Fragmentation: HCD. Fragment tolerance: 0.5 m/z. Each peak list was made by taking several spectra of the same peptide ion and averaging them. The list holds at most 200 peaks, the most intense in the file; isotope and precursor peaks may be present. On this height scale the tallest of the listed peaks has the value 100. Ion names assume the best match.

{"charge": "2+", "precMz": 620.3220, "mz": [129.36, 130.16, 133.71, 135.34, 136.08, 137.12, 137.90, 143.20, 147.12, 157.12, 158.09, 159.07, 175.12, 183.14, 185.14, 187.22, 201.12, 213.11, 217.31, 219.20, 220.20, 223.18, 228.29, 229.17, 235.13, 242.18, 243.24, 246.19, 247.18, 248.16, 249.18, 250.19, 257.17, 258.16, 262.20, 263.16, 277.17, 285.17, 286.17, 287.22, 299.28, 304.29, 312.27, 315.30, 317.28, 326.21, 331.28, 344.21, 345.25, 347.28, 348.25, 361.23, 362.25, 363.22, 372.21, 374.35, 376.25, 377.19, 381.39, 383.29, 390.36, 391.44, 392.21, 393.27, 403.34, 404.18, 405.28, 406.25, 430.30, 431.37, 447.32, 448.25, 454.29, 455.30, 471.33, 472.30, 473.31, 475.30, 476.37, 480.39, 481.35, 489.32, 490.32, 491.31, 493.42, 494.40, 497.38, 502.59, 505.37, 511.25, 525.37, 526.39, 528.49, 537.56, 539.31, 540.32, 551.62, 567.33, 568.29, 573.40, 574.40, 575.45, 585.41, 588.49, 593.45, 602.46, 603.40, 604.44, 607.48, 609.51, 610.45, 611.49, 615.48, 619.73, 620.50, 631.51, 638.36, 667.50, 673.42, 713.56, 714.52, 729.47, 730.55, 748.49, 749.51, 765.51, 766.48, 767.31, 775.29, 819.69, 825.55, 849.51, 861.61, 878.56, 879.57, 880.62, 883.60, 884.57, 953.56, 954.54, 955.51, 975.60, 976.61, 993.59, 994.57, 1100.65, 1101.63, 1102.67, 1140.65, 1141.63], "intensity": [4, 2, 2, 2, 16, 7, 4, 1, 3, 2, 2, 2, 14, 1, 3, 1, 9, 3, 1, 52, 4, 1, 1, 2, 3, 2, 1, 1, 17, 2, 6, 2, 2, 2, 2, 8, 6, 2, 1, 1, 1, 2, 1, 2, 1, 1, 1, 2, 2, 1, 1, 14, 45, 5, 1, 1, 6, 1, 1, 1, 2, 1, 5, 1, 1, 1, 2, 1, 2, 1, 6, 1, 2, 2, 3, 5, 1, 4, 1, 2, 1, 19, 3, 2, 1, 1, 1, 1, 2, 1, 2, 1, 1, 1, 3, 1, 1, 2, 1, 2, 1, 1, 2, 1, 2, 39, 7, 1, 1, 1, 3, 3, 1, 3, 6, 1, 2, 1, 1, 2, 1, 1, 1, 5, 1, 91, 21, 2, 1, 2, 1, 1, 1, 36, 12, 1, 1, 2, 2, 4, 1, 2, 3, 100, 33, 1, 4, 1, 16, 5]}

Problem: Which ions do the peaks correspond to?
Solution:
175.12	y1
361.23	y3
489.32	y4
602.46	y5
765.51	y6
878.56	y7
993.59	y8
1140.65	y9
247.18	b2
362.25	b3
475.30	b4
638.36	b5
879.57	b7
158.09	y1-NH3
471.33	y4-H2O
472.30	y4-NH3
585.41	y5-NH3
748.49	y6-NH3
975.60	y8-H2O
976.61	y8-NH3
229.17	b2-H2O
219.20	a2
447.32	a4
611.49	precursor-H2O 2+
136.08	immonium Y
363.22	b3 M+1
473.31	y4-NH3 M+1
476.37	b4 M+1
490.32	y4 M+1
603.40	y5 M+1
749.51	y6-NH3 M+1
766.48	y6 M+1
880.62	b7 M+1
994.57	y8 M+1
1141.63	y9 M+1

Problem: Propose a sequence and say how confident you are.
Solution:
1) VFDIYLQGER - 0.99